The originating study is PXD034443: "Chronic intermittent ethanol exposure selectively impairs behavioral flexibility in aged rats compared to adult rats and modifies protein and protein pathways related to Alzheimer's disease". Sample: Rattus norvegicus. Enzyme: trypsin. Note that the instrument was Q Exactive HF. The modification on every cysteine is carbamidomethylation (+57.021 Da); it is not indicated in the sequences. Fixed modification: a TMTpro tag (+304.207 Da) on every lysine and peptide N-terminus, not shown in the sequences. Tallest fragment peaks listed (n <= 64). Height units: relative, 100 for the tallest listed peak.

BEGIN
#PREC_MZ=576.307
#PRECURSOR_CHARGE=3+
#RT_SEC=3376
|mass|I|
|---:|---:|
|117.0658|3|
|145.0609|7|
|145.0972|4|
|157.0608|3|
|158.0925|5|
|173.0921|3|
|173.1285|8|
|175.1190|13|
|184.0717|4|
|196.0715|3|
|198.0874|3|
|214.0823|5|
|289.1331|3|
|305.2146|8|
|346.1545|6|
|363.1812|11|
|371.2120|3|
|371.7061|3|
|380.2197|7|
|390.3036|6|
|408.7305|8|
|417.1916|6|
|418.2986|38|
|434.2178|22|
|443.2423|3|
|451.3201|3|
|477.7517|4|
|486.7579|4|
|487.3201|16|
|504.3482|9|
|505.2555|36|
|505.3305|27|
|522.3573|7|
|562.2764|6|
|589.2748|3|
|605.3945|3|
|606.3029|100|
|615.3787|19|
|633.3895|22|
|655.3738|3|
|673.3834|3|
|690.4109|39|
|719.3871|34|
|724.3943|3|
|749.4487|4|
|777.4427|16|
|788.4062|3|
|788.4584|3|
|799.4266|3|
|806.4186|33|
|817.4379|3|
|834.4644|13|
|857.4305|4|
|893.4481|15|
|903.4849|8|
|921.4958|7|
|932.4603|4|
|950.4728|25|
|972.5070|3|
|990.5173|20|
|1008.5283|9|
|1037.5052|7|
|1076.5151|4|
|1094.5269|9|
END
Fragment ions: 117.0658 is int. GS-CO | 145.0609 is int. GS | 145.0972 is int. TA-CO | 158.0925 is y1-NH3 | 173.0921 is int. TA | 175.1190 is y1 | 289.1331 is y2-NH3 | 305.2146 is cleaved tag | 346.1545 is y3-NH3 | 363.1812 is y3 | 390.3036 is a1 | 417.1916 is y4-NH3 | 418.2986 is b1 | 434.2178 is y4 | 487.3201 is b2-H2O | 505.2555 is y5 | 505.3305 is b2 | 589.2748 is y6-NH3 | 605.3945 is a3 | 606.3029 is y6 | 615.3787 is b3-H2O | 633.3895 is b3 | 673.3834 is b4-NH3 | 690.4109 is b4 | 719.3871 is y7 | 749.4487 is a5 | 777.4427 is b5 | 788.4062 is y8-H2O | 806.4186 is y8 | 817.4379 is b6-NH3 | 834.4644 is b6 | 893.4481 is y9 | 903.4849 is b7-H2O | 921.4958 is b7 | 932.4603 is y10-H2O | 950.4728 is y10 | 990.5173 is b8-H2O | 1008.5283 is b8 | 1037.5052 is y11 | 1076.5151 is y12-H2O | 1094.5269 is y12
Rank 1: LSQGSGSSITAAGMR (99%)
Mods: only the fixed ones
Explained intensity: 86%
Cleavages seen: 13 of 14
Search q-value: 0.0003
Neutral mass: 1725.899 Da
Stretches of unproven order: G13-M14